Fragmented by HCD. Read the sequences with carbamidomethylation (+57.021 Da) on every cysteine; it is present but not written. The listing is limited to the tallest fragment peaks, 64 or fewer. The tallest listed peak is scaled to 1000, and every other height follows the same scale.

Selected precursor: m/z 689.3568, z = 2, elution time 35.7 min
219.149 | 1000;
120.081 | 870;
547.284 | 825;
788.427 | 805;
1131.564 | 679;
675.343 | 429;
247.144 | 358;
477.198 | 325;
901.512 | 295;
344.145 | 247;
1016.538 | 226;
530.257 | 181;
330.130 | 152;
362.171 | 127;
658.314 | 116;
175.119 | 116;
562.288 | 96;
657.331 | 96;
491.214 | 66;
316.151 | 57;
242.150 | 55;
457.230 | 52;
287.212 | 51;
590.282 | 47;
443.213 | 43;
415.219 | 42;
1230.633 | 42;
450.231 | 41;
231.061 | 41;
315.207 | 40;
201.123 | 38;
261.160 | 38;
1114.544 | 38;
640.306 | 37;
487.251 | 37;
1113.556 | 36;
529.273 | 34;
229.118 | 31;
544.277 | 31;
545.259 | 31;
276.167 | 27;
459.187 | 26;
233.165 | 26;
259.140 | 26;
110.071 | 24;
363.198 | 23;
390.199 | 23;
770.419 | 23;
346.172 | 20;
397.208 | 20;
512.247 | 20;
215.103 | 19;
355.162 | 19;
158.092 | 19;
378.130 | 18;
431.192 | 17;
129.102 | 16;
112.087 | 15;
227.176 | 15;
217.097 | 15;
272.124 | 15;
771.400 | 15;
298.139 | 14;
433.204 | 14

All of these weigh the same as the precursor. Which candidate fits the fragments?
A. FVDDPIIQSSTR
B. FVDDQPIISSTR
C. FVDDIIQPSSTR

The answer is FVDDIIQPSSTR, option C. Matched b and y ions by option: 11 for A, 11 for B and 15 for C.

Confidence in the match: near certain
Assigned peaks: 112.087 R-NH3 immonium, 120.081 F immonium, 158.092 y1-NH3, 175.119 y1, 201.123 int(DI-CO), 215.103 int(VD), 219.149 a2, 227.176 int(II), 229.118 int(DI), 231.061 int(DD), 242.150 int(IQ), 247.144 b2, 259.140 y2-NH3, 272.124 int(PSS), 276.167 y2, 330.130 int(VDD), 344.145 int(DDI), 346.172 y3-NH3, 362.171 b3, 363.198 y3, 433.204 y4-NH3, 443.213 int(VDDI), 450.231 y4, 457.230 int(DDII), 459.187 b4-H2O, 477.198 b4, 529.273 y5-H2O, 530.257 y5-NH3, 547.284 y5, 562.288 a5, 590.282 b5, 657.331 y6-H2O, 658.314 y6-NH3, 675.343 y6, 770.419 y7-H2O, 771.400 y7-NH3, 788.427 y7, 901.512 y8, 1016.538 y9, 1113.556 y10-H2O, 1114.544 y10-NH3, 1131.564 y10, 1230.633 y11